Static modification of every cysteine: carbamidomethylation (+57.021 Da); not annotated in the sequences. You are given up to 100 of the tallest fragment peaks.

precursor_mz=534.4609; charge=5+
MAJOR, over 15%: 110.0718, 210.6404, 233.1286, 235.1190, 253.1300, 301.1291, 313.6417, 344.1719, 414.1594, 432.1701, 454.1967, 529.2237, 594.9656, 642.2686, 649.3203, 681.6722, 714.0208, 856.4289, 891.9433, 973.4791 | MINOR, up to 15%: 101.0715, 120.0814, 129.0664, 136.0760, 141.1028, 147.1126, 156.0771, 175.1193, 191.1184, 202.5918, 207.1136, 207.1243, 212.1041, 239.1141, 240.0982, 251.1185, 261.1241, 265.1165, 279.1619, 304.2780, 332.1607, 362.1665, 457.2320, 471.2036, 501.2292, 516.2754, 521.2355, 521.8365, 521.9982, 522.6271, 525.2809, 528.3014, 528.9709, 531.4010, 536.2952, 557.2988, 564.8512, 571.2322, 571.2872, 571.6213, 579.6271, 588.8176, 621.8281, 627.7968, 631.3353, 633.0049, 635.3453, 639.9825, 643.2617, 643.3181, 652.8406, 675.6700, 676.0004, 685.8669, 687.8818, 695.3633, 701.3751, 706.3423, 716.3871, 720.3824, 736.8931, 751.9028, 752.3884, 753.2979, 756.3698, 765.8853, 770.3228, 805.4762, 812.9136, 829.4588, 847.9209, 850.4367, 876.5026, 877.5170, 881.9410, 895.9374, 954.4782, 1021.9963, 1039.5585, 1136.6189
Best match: HYMPPPYASLTRPLHHQASACPH
Estimated confidence: almost certain
Modified residues: only the fixed ones
Molecular formula: C119H174N36O31S2
Precursor mass error: +3.5 ppm
Intensity explained: 71%
Bond coverage: 16 of 22
Source protein: E3 ubiquitin-protein ligase Arkadia (RNF111, Q6ZNA4)
Protein's organism: Homo sapiens
Order taken from the database: H1-Y2, S9-R12, S19-C21
Fragment annotation:
156.0771  y1
253.1300  y2
571.2322  y5
642.2686  y6
770.3228  y7
454.1967  y8++
627.7968  y11++
856.4289  y15++
571.2872  y15+++
891.9433  y16++
594.9656  y16+++
973.4791  y17++
649.3203  y17+++
1021.9963  y18++
681.6722  y18+++
714.0208  y19+++
301.1291  b2
432.1701  b3
529.2237  b4
265.1165  b4++
313.6417  b5++
362.1665  b6++
756.3698  b13++
812.9136  b14++
235.1190  y2-H2O
753.2979  y7-NH3
847.9209  y15-NH3++
414.1594  b3-H2O
501.2292  a4
233.1286  int PY-CO
261.1241  int PY
332.1607  int PYA
101.0715  immonium Q
110.0718  immonium H
136.0760  immonium Y
571.6213  y15+++ iso1

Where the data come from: Material from Homo sapiens was analysed. The sample: strain: U2OS; material: cells; method: Q Exactive HF; fraction: F6. How were the ions fragmented? By HCD.